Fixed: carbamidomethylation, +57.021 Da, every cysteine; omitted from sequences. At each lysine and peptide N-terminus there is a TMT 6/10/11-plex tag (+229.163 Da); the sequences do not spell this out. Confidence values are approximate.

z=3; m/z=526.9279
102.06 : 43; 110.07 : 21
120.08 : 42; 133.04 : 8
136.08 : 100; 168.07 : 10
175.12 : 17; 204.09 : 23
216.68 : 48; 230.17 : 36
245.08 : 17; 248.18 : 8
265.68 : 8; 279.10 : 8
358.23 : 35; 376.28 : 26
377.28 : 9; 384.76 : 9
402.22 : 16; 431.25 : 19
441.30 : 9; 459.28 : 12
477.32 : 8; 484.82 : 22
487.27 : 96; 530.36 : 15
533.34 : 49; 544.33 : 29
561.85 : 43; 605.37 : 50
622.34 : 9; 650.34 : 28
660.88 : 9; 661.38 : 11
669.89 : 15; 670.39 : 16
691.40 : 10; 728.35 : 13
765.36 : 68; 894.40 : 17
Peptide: SNIFCSNTNHR - 0.90
Mods: only the fixed ones
Elemental formula: C62[13C]4H104N21[15N]O21S
Precursor mass error: +3.0 ppm
Matched intensity: 19%
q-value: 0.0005
Organism: Rattus norvegicus
Observed mass: 1577.762 Da
Stretches of unproven order: S1-N2, S6-H10
Fragment matches:
ion	m/z
Imm-H	110.07
Imm-F	120.08
Imm-C(cam)	133.04
y1	175.12
cleaved tag	230.17
b2	431.25
b3	544.33
b4	691.40
y6	728.35

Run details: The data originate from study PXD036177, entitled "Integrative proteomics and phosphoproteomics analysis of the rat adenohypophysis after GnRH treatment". The sample analysed here came from Rattus norvegicus. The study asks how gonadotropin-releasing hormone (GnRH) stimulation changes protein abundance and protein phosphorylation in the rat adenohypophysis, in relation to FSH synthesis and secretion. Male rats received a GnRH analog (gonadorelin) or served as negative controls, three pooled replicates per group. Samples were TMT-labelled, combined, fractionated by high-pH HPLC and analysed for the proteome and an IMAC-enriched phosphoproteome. Experimental condition: material: adenohypophysis; multiplexed conditions: negative control and GnRH (gonadorelin) treated. Proteolytic enzyme: trypsin. Fragmentation: HCD; instrument: Q Exactive HF.